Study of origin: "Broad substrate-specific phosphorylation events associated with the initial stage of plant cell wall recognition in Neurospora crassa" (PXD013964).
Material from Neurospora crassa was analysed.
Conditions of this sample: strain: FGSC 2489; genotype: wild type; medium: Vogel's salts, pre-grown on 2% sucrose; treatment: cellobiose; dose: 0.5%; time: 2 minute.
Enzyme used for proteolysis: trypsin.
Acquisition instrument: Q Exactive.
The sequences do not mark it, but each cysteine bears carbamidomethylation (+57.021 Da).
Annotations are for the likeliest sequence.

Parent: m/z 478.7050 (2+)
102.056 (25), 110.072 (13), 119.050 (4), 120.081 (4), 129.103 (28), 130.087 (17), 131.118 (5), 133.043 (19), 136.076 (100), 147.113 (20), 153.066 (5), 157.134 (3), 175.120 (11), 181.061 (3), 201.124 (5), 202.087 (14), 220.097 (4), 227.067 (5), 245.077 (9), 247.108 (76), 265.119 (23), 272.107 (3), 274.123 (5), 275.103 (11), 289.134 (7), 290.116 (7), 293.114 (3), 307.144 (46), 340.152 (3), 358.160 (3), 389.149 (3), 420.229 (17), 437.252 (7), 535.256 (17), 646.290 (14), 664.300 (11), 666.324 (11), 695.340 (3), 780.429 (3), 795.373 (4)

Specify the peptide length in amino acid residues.
Peptide length = 7 residues.

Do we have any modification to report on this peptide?
No.

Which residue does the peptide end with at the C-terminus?
K = lysine.

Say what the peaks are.
147.113 -> y1 | 307.144 -> y2 | 420.229 -> y3 | 535.256 -> y4 | 664.300 -> y5 | 293.114 -> b2 | 129.103 -> y1-H2O | 130.087 -> y1-NH3 | 289.134 -> y2-H2O | 290.116 -> y2-NH3 | 646.290 -> y5-H2O | 275.103 -> b2-H2O | 102.056 -> a1 | 265.119 -> a2 | 227.067 -> int. ED-H2O | 245.077 -> int. ED | 274.123 -> int. LC | 340.152 -> int. EDL-H2O | 358.160 -> int. EDL | 389.149 -> int. DLC | 133.043 -> imm C(cam) | 136.076 -> imm Y

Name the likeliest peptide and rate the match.
EYEDLCK
Chance of being right: 99%
Next best: n/a

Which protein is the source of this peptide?
Heat shock protein 80 (hsp80, Q1K7L5), residues 542 to 548.

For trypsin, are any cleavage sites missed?
No missed sites.

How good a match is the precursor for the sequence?
Since the calculated m/z is 478.7051, the error works out to -0.3 ppm.